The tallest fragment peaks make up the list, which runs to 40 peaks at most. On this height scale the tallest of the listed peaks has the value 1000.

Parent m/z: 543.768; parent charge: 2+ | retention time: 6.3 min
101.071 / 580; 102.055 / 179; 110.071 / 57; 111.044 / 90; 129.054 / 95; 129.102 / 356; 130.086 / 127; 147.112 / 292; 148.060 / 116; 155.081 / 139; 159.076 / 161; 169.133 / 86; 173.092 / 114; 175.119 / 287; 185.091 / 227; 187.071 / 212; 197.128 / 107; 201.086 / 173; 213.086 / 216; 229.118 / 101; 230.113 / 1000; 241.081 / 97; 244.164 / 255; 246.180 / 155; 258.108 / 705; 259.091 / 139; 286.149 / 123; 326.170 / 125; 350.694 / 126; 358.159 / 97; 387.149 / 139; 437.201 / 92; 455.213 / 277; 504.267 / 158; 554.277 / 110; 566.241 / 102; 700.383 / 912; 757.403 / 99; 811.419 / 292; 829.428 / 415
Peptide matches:
- AE[+57.0215]EPVEEVK (tentative, 50%)
- [+57.0215]-AEEPVEEVK (doubtful, 20%)
- another sequence or form (doubtful, 30%)
The doubt is over which residue is modified.
Precursor neutral mass: 1085.521 Da
Fragment assignments, assuming the first:
- 102.055: immonium E
- 129.102: y1-H2O
- 130.086: y1-NH3
- 147.112: y1
- 169.133: internal-PV-CO
- 197.128: internal-PV
- 229.118: internal-VE
- 230.113: a2
- 241.081: internal-EE-H2O
- 246.180: y2
- 258.108: b2
- 259.091: internal-EE
- 326.170: internal-EPV
- 350.694: y6++
- 358.159: internal-VEE
- 387.149: b3
- 455.213: internal-EPVE
- 504.267: y4
- 554.277: internal-PVEEV
- 700.383: y6
- 811.419: y7-H2O
- 829.428: y7

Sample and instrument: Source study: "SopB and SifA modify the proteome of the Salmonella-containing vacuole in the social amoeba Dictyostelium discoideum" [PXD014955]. The study covers Dictyostelium discoideum and Salmonella enterica subsp. enterica serovar Typhimurium str. 14028S. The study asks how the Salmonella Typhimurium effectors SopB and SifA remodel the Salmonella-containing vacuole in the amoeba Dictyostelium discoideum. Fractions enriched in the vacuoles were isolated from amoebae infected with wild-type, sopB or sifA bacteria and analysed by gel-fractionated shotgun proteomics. The sample: fraction: gel slice 3. The sample was digested using trypsin. Measured on Q Exactive (HCD).